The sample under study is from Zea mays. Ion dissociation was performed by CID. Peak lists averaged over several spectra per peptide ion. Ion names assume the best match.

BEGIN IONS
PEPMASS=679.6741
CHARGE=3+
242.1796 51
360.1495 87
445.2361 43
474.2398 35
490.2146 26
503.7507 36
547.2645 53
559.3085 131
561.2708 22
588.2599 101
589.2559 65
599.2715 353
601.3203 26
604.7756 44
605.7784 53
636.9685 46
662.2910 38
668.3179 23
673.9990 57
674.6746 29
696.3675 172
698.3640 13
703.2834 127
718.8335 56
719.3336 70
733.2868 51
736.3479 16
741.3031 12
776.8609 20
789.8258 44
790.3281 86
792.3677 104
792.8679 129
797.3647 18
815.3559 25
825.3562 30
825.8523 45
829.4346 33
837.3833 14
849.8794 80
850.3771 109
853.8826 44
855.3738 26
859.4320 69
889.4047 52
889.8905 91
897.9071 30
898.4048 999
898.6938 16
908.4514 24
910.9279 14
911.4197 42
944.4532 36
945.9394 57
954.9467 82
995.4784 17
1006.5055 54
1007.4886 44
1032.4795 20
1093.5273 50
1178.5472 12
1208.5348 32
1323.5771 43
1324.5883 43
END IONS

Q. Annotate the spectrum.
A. 559.3085 y(5); 696.3675 y(6) +H; 859.4320 y(7) +Y; 1006.5055 y(8) +F; 503.7507 y(8)²⁺; 1093.5273 y(9) +S; 547.2645 y(9)²⁺; 1208.5348 y(10) +N[+0.9840]; 604.7756 y(10)²⁺; 1323.5771 y(11) +D; 662.2910 y(11)²⁺; 718.8335 y(12)²⁺ +L; 792.3677 y(13)²⁺ +F; 849.8794 y(14)²⁺ +D; 898.4048 y(15)²⁺ +P; 599.2715 y(15)³⁺; 954.9467 y(16)²⁺ +I; 636.9685 y(16)³⁺; 242.1796 b(2) +KI; 601.3203 b(5) +PDF; 829.4346 b(7) +LD; 944.4532 b(8) +N[+0.9840]; 1178.5472 b(10) +SF; 853.8826 b(14)²⁺; 945.9394 b(16)²⁺ +LA; 889.4047 y(15)-H2O²⁺; 889.8905 y(15)-NH3²⁺; 1324.5883 b(11)-NH3; 673.9990 p-NH3³⁺; 360.1495 PDF internal; 588.2599 PDFLD internal; 703.2834 PDFLDN[+0.9840] internal; 589.2559 PDFLD internal iso1; 719.3336 y(12)²⁺ iso1; 792.8679 y(13)²⁺ iso1; 850.3771 y(14)²⁺ iso1

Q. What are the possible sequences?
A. KIPDFLDN[+0.9840]SFYHNNLAK
Estimated probability: 0.99